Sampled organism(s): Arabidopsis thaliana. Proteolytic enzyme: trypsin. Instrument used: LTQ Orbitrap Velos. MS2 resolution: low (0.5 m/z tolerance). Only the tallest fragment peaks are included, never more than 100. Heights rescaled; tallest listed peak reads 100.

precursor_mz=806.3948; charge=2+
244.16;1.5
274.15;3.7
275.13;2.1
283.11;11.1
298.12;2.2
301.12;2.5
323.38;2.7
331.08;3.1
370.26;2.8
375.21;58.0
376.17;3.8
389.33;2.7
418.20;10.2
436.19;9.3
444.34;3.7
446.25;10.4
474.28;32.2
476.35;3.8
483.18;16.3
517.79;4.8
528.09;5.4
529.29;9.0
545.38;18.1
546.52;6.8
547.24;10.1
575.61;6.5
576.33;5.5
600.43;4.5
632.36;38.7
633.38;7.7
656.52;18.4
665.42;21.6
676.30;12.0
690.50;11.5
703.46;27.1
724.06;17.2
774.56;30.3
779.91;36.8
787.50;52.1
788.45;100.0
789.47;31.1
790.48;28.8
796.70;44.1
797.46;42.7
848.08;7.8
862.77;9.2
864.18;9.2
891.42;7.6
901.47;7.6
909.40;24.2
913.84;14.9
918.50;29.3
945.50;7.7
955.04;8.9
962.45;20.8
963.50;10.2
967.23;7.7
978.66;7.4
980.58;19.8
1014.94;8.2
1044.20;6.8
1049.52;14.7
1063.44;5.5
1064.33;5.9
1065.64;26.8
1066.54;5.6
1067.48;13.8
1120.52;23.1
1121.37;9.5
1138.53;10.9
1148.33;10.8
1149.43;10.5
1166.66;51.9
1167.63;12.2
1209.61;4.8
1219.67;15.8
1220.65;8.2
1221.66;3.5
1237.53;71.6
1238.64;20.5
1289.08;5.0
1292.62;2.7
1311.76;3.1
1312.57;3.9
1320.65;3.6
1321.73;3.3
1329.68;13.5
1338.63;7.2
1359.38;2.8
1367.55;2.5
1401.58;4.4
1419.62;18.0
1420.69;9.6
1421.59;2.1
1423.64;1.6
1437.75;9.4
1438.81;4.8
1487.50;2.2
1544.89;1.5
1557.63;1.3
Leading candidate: (+26)-AGGAYTM(ox)NTASAVTVR (strong, 85%) or none of these (very weak, 15%)
Monoisotopic mass: 1610.7723 Da
Matched intensity: 53%
Cleavages seen: 11 of 15
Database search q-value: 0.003
Order not fixed by the main ion series: A1-A4, N8-T9
Ion assignments: 274.15 = y2 | 283.11 = b4 | 375.21 = y3 | 376.17 = y3 isotope | 418.20 = a5 | 446.25 = b5 | 474.28 = y4 | 529.29 = b6-H2O | 545.38 = y5 | 546.52 = y5 isotope | 547.24 = b6 | 632.36 = y6 | 633.38 = y6 isotope | 656.52 = y12-H2O^2+ | 665.42 = y12^2+ | 676.30 = b7-H2O | 703.46 = y7 | 891.42 = b9-H2O | 901.47 = y9-NH3 | 909.40 = b9 | 918.50 = y9 | 962.45 = b10-H2O | 963.50 = b10-H2O isotope | 980.58 = b10 | 1049.52 = b11-H2O | 1065.64 = y10 | 1066.54 = y10 isotope | 1067.48 = b11 | 1120.52 = b12-H2O | 1121.37 = b12-H2O isotope | 1138.53 = b12 | 1166.66 = y11 | 1167.63 = y11 isotope | 1209.61 = a13 | 1237.53 = b13 | 1238.64 = b13 isotope | 1311.76 = y12-H2O | 1312.57 = y12-NH3 | 1320.65 = b14-H2O | 1329.68 = y12 | 1338.63 = b14 | 1419.62 = b15-H2O | 1437.75 = b15 | 1438.81 = b15 isotope